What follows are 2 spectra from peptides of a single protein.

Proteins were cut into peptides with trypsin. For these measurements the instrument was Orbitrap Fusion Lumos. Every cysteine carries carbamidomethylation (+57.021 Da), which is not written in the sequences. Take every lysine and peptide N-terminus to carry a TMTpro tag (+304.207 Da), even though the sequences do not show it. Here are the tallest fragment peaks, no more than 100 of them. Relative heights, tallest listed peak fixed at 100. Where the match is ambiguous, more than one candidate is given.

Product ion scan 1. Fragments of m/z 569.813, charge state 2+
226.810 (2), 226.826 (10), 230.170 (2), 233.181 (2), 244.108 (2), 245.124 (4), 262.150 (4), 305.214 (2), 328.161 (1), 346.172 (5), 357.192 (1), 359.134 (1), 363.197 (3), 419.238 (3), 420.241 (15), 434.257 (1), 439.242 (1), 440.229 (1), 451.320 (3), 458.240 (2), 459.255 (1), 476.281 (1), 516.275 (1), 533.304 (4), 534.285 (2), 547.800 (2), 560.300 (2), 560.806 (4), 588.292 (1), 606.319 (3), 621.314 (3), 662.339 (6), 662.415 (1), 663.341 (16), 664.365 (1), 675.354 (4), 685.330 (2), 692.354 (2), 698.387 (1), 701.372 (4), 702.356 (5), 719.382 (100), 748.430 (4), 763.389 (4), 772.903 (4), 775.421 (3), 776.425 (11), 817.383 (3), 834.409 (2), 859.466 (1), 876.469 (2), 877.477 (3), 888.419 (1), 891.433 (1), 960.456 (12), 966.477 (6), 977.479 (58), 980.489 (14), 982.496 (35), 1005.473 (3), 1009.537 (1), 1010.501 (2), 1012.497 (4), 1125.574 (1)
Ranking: {"DWGLTSR": "99%"}
Peaks accounted for: 719.382 -> y6, 663.341 -> b3, 420.241 -> b1, 776.425 -> b4, 346.172 -> y3-NH3, 702.356 -> y6-NH3, 245.124 -> y2-NH3, 533.304 -> y5, 262.150 -> y2, 748.430 -> a4, 701.372 -> y6-H2O, 560.806 -> precursor-H2O²⁺, 877.477 -> b5, 606.319 -> b2, 363.197 -> y3, 305.214 -> whole tag, 244.108 -> int. WG, 458.240 -> int. WGLT, 357.192 -> int. WGL, 516.275 -> y5-NH3, 476.281 -> y4, 859.466 -> b5-H2O, 459.255 -> y4-NH3

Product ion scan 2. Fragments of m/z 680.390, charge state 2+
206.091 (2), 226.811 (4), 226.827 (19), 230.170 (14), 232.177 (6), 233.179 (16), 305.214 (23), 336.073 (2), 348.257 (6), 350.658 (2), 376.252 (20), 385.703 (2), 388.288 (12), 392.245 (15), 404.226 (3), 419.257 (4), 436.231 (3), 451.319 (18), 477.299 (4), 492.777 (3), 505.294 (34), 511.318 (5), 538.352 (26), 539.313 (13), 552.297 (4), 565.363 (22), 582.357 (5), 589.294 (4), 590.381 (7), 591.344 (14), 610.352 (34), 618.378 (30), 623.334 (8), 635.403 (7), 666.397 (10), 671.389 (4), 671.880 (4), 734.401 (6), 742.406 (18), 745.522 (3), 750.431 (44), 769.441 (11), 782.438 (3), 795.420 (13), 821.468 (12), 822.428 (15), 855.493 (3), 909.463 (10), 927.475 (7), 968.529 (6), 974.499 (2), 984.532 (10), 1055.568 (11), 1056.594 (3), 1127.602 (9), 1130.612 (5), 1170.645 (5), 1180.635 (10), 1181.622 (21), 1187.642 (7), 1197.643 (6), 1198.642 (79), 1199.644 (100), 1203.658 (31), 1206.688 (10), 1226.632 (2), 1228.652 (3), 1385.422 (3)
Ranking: {"SFAPN(deam)SK": "98%"}
Peaks accounted for: 750.431 -> y4, 610.352 -> b3, 538.352 -> y2, 305.214 -> whole tag, 451.319 -> y1, 392.245 -> b1, 822.428 -> b5, 539.313 -> b2, 821.468 -> y5, 909.463 -> b6, 968.529 -> y6, 582.357 -> a3, 511.318 -> a2, 671.880 -> precursor-NH3²⁺, 671.389 -> precursor-H2O²⁺

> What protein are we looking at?
Uncharacterized protein (Bd2726, Q6MJP4).

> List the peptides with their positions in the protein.
DWGLTSR (438-444), SFAPNSK (723-729).

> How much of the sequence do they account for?
2%, that is 14 of 924 residues.